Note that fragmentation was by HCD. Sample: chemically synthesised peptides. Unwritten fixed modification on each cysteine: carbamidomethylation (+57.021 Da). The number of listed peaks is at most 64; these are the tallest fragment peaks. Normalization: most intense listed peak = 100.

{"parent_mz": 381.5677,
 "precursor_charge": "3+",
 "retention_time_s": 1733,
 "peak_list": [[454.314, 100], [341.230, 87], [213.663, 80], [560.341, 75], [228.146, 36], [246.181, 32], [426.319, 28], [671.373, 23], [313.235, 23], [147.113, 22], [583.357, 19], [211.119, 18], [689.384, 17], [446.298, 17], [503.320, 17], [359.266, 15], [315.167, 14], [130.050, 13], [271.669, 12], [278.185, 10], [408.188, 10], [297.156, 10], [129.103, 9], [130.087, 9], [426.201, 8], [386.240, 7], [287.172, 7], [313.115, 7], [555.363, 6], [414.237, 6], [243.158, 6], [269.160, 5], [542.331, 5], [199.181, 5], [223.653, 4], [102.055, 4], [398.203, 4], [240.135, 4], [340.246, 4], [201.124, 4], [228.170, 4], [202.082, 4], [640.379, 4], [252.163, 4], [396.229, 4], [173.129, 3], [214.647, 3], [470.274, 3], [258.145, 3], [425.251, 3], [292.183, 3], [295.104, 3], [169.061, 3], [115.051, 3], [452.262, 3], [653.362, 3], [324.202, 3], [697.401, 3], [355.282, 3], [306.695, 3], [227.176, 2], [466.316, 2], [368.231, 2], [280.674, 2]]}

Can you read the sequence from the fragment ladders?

With a charge of 3+, the precursor at m/z 381.5677 amounts to 1141.681 Da as a neutral molecule.

In the y series, reading runs from the C-terminus and begins at water plus a proton (19.018):
y1 147.113: +128.095 = K
y2 246.181: +99.068 = V
y3 359.266: +113.085 = L/I
y4 446.298: +87.032 = S
y5 503.320: +57.022 = G
y6 560.341: +57.021 = G
y7 689.384: +129.043 = E
Whole peptide (MH+) minus the last y ion: 453.30 = an open gap

Reading the b ions from the N-terminus, with a proton (1.007) as the start:
b2 228.146: +227.139 = a gap that could be A + R, or L/I + N, or Q + V
b3 341.230: +113.084 = L/I
b4 454.314: +113.084 = L/I
b5 583.357: +129.043 = E
b6 640.379: +57.022 = G
b7 697.401: +57.022 = G

Combined: <gap 227.139>LLEGGSLVK. These steps give only the mass of each gap. Any L could be I.

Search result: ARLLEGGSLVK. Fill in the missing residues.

AR weighs 227.138, for the gap of 227.139.
Whole peptide: calculated 1141.682 Da, measured 1141.681.

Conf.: 99%
Matched peaks:
m/z 147.113: y1
m/z 246.181: y2
m/z 359.266: y3
m/z 446.298: y4
m/z 223.653: y4 2+
m/z 503.320: y5
m/z 252.163: y5 2+
m/z 560.341: y6
m/z 280.674: y6 2+
m/z 689.384: y7
m/z 228.146: b2
m/z 341.230: b3
m/z 454.314: b4
m/z 583.357: b5
m/z 292.183: b5 2+
m/z 640.379: b6
m/z 697.401: b7
m/z 129.103: y1-H2O
m/z 130.087: y1-NH3
m/z 228.170: y2-H2O
m/z 214.647: y4-H2O 2+
m/z 243.158: y5-H2O 2+
m/z 542.331: y6-H2O
m/z 271.669: y6-H2O 2+
m/z 671.373: y7-H2O
m/z 211.119: b2-NH3
m/z 324.202: b3-NH3
m/z 313.235: a3
m/z 426.319: a4
m/z 555.363: a5
m/z 115.051: GG internal
m/z 173.129: SL-CO internal
m/z 199.181: LL-CO internal
m/z 201.124: SL internal
m/z 202.082: GGS internal
m/z 227.176: LL internal
m/z 240.135: GSL-H2O internal
m/z 258.145: GSL internal
m/z 315.167: GGSL internal
m/z 102.055: E immonium